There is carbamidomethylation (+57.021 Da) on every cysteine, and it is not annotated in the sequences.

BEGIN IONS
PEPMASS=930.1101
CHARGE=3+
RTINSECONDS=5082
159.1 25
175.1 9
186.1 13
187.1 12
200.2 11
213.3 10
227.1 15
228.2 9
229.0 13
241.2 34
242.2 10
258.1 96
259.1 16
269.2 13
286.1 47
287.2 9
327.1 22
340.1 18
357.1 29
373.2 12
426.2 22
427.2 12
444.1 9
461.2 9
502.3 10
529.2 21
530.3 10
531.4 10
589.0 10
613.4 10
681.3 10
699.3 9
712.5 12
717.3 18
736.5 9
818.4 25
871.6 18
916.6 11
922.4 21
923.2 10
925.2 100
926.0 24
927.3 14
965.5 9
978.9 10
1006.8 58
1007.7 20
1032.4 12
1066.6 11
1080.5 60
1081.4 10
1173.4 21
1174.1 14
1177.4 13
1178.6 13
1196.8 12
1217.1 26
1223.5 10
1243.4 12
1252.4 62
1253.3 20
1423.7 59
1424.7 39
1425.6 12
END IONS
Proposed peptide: WVASWFYPEAKPMETFTSTPGAER
Conf.: 0.99
Modified residues: none
Formula: C130H182N30O37S
Precursor error: +2.9 ppm
Matched intensity: 57%
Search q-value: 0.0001
Precursor neutral mass: 2787.308 Da
Order not shown by the fragments: W1-V2, W5-F6, P8-K11, P12-E14, S18-T19, P20-E23
Peak assignments: 159.1 = imm W; 175.1 = y1; 258.1 = a2; 286.1 = b2; 357.1 = b3; 426.2 = b4-H2O; 444.1 = b4; 529.2 = y5; 699.3 = y7-H2O; 712.5 = y13²⁺; 717.3 = y7; 818.4 = y8; 922.4 = b7-H2O; 925.2 = y17²⁺; 965.5 = y9; 1006.8 = y18²⁺; 1066.6 = y10; 1080.5 = y19²⁺ or b18²⁺; 1173.4 = y20²⁺; 1252.4 = y22²⁺; 1423.7 = y13; 1424.7 = y13+i

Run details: The sample was taken from Methylorubrum extorquens PA1. Enzyme used for proteolysis: trypsin. The instrument in this experiment was Orbitrap Fusion; ions were fragmented by HCD. MS2 resolution: low (0.5 m/z tolerance).